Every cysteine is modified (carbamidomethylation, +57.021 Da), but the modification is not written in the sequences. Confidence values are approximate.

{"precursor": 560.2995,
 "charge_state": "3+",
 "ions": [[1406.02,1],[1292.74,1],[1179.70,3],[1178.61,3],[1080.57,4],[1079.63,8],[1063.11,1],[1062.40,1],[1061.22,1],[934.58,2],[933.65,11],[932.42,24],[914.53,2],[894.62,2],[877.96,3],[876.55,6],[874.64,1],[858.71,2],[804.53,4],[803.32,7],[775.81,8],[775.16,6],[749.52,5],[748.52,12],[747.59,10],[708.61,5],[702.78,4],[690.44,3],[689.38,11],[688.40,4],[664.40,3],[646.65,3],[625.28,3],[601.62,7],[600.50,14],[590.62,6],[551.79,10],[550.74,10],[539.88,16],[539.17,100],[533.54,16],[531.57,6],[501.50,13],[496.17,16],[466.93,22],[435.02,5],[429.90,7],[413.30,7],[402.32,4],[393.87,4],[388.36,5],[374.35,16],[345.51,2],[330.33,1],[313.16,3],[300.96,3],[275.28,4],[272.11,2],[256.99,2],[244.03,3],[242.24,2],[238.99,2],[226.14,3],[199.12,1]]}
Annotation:
- 275.28: y2 +KK
- 388.36: y3 +I
- 501.50: y4 +L
- 600.50: y5 +V
- 300.96: y5^2
- 747.59: y6 +F
- 374.35: y6^2
- 876.55: y7 +E
- 496.17: y8^2 +N
- 199.12: b1 +(+42.01)-R
- 689.38: b5
- 803.32: b6 +N
- 402.32: b6^2
- 932.42: b7 +E
- 466.93: b7^2
- 1079.63: b8 +F
- 1178.61: b9 +V
- 429.90: y7-H2O^2
- 914.53: b7-H2O
- 551.79: y9-NH3^2 or y9-H2O^2
- 601.62: y5+i
- 1080.57: b8+i
Sequence: (+42.01)-RTEMENEFVLIKK
How sure: medium

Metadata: Sample origin: Homo sapiens. Sample details: strain: MCF-7; material: cells; extract: immunoprecipitate, in-gel trypsin digest. The protease used was trypsin. MS2 resolution: low (0.5 m/z tolerance).